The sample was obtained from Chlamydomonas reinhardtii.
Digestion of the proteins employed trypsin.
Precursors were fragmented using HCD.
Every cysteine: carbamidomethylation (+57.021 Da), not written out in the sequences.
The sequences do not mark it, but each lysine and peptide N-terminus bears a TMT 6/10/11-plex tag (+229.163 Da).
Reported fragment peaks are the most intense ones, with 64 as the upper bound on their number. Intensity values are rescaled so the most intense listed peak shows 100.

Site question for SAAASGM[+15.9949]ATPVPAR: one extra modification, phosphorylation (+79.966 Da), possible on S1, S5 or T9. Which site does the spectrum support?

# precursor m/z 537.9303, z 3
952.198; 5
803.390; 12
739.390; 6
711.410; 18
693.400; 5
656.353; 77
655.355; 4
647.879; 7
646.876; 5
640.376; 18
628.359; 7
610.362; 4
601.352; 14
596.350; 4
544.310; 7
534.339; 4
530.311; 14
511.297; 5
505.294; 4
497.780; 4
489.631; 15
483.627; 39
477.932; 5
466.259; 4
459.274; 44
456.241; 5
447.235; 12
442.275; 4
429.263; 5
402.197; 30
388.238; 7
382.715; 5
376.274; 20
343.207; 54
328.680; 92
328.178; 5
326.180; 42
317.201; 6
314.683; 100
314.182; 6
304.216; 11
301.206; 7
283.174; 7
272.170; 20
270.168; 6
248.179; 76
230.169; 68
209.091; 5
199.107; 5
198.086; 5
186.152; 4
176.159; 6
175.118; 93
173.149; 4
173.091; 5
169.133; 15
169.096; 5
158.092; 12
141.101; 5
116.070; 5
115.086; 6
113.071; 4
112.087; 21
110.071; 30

The signal assigned to b2 at 388.238, b3 at 459.274 and b4 at 530.311 is compatible with S5 and not with S1. Modification at S5 explains y6 at 640.376 and y7 at 711.410; modification at T9 does not. Site: S5. Peptide: SAAAS[+79.9663]GM[+15.9949]ATPVPAR.

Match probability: 0.99
Peak labels: 112.087 (immonium R-NH3) | 158.092 (y1-NH3) | 175.118 (y1) | 230.169 (tag ion) | 270.168 (y5²⁺) | 317.201 (b1) | 326.180 (y3-NH3) | 343.207 (y3) | 388.238 (b2) | 442.275 (y4) | 459.274 (b3) | 530.311 (b4) | 640.376 (y6) | 656.353 (b6-H3PO4) | 693.400 (y7-H2O) | 711.410 (y7) | 803.390 (b7-H3PO4)